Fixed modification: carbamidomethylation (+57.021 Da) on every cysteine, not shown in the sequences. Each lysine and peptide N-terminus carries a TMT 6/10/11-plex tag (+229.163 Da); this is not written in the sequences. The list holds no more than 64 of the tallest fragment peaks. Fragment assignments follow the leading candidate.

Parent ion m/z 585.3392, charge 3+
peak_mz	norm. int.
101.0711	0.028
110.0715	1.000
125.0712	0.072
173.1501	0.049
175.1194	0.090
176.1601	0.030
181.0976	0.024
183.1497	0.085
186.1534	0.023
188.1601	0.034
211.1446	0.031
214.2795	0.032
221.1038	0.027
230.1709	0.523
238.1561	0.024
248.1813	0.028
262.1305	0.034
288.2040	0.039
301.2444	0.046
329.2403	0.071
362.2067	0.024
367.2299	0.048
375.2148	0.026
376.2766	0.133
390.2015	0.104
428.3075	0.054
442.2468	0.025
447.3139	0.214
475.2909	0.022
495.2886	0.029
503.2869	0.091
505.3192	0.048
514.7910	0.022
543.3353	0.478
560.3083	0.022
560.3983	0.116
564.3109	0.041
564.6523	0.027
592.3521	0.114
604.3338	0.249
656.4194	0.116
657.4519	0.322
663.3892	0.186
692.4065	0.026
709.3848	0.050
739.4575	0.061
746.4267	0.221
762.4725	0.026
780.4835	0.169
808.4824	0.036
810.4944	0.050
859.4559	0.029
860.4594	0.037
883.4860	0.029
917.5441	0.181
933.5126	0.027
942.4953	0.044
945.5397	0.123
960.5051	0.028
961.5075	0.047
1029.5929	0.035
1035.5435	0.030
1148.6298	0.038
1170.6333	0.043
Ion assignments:
mz,ion
376.28,y1
447.31,y2
560.40,y3
657.45,y4
390.20,b1
503.29,b2
604.33,b3
859.46,b6
960.51,b7
942.50,b7-H2O
362.21,a1
475.29,a2
110.07,imm(H)
230.17,intact tag
Possible peptides: {"CITPTGTHPLAK": 0.99}
Chemical formula: C72[13C]8H134N18[15N]2O21S | Error: -0.3 ppm | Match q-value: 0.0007 | Protein match: Progranulin (GRN, P28799) | Location: 178-189 | Taxon: Homo sapiens

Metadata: Biological source: Homo sapiens. Recorded for this sample: strain: iPSC line with NKX2-1 GFP and SFTPC tdTomato reporters; material: iPSC-derived alveolar epithelial type 2 cells; genotype: doxycycline-inducible KRAS G12D in AAVS1; extract: whole proteome; tmt mix: doxycycline vs vehicle. The digest was prepared with trypsin. Mass spectrometer: Q Exactive HF-X. The peak lists were processed by MaxQuant, which moves fragments of known charge to their 1+ m/z.